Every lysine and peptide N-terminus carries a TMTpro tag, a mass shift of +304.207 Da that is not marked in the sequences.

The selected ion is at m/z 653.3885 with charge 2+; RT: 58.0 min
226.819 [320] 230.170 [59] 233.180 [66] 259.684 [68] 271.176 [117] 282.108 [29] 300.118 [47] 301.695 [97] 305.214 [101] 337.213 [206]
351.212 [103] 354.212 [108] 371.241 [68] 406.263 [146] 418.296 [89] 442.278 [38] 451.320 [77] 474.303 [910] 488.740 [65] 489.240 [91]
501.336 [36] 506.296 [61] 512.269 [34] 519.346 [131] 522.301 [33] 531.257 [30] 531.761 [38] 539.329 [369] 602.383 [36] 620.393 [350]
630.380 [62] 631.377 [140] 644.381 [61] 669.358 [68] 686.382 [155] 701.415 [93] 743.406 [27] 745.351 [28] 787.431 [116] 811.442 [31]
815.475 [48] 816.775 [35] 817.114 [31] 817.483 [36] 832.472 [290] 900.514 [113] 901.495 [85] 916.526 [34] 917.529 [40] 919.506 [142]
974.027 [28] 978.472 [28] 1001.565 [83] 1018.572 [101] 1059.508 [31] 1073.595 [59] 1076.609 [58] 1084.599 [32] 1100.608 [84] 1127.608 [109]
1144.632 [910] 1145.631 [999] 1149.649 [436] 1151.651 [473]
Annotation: {"474.303": "y_4", "686.382": "y_6", "787.431": "y_7", "900.514": "y_8", "406.263": "b_1", "519.346": "b_2", "620.393": "b_3", "832.472": "b_5", "919.506": "b_6", "1018.572": "b_7", "271.176": "y_2-NH3", "669.358": "y_6-NH3", "501.336": "b_2-H2O", "602.383": "b_3-H2O", "901.495": "b_6-H2O", "644.381": "prec-H2O++", "282.108": "int PDS-H2O", "300.118": "int PDS", "512.269": "int PDSVI", "305.214": "cleaved tag"}
Candidate peptides:
1) TITPDSVIR - 99%
Elemental formula: C51[13C]7H101N13[15N]2O18
Theoretical neutral mass: 1304.7625 Da
Precursor mass error: -0.0 ppm
Bonds covered: 6 of 8
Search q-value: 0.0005
Species: Bdellovibrio bacteriovorus
Observed mass: 1304.762 Da

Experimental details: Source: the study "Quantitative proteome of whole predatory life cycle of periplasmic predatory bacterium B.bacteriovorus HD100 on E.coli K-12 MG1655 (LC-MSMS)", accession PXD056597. Species: Bdellovibrio bacteriovorus HD100. Sample conditions: strain: HD100 and K-12 MG1655; material: cell pellet; genotype: wild type; medium: Ca/HEPES buffer. The sample was digested using trypsin. The spectra were recorded on Orbitrap Fusion Lumos.